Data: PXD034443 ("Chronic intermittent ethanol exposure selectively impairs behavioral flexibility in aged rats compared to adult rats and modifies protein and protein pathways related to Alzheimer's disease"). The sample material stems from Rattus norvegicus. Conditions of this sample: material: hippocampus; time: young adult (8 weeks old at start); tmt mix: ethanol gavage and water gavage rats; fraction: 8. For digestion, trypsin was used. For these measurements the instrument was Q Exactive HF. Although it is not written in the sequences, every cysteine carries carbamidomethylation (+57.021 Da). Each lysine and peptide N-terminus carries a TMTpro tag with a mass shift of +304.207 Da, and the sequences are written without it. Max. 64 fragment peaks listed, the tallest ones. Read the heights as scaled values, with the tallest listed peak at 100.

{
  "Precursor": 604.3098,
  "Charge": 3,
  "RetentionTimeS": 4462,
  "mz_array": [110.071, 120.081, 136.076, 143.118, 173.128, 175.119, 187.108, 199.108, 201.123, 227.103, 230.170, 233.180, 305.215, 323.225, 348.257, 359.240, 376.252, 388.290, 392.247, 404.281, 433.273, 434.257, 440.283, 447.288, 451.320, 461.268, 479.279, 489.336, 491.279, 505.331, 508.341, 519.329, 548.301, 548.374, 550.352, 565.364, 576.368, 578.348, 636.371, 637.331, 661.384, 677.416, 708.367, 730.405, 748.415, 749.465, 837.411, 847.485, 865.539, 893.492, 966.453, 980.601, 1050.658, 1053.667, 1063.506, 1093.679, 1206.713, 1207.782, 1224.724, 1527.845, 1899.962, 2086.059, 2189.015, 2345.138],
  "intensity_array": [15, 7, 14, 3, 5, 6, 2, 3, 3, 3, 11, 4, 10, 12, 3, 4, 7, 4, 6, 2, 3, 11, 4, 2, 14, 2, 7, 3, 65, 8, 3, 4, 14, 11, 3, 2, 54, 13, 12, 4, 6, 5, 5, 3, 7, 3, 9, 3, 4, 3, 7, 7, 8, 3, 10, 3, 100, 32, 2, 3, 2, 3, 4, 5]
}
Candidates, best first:
1) QDLSPEEAYDLAR - confident
PTMs: only the fixed ones; Chemical formula: C72[13C]7H124N18[15N]2O28; Theoretical neutral mass: 1809.9069 Da; Explained intensity: 17%; Backbone bonds with an ion: 10 of 12; From protein: Proteasome subunit beta type-8 (Psmb8, P28064); Protein positions: 217-229; Observed mass: 1809.908 Da
What each peak is: 175.119 (y1), 359.240 (y3), 637.331 (y5), 708.367 (y6), 837.411 (y7), 966.453 (y8), 1063.506 (y9), 433.273 (b1), 548.301 (b2), 661.384 (b3), 748.415 (b4), 730.405 (b4-18), 136.076 (Imm-Y), 305.215 (tag ion)